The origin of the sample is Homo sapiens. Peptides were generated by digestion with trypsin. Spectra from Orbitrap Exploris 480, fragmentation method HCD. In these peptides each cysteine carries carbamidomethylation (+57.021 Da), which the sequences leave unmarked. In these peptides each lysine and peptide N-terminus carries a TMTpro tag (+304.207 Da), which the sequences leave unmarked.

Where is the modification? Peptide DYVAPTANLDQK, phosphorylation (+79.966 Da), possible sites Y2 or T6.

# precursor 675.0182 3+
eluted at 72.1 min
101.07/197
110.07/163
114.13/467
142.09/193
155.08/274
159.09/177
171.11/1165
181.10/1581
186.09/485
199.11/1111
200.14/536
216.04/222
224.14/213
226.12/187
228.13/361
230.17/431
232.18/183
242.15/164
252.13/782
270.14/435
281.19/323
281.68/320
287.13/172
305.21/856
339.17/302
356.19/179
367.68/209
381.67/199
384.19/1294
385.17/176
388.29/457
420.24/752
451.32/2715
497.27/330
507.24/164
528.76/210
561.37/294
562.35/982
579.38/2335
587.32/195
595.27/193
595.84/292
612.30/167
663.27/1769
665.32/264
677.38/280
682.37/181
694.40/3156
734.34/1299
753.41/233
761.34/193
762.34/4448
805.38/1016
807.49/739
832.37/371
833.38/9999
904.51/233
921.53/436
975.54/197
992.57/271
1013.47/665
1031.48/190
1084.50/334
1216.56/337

Looking at b2 at 663.27, b3 at 762.34 and b4 at 833.38, the match is with Y2, not with T6. Result: site Y2, DY(ph)VAPTANLDQK.

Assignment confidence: 99%
Fragment annotation: y1 (451.32) | y2 (579.38) | y3 (694.40) | y4 (807.49) | y5 (921.53) | y6 (992.57) | y8²⁺ (595.84) | b1 (420.24) | b2 (663.27) | b3 (762.34) | b4 (833.38) | b6 (1031.48) | b8 (1216.56) | y2-H2O (561.37) | y2-NH3 (562.35) | y2-NH3²⁺ (281.68) | y3-NH3 (677.38) | y5-NH3 (904.51) | y6-NH3 (975.54) | y8-NH3²⁺ (587.32) | b6-H2O (1013.47) | b7-H2O (1084.50) | a3 (734.34) | a4 (805.38) | internal VA (171.11) | internal PT-H2O (181.10) | internal AN (186.09) | internal PT (199.11) | internal NL-CO (200.14) | internal NL (228.13) | internal APT-H2O (252.13) | internal APT (270.14) | internal TAN (287.13) | internal PTAN (384.19) | internal PTANL (497.27) | internal PTANLD (612.30) | Imm-Q (101.07) | Imm-Y(ph) (216.04) | tag ion (305.21)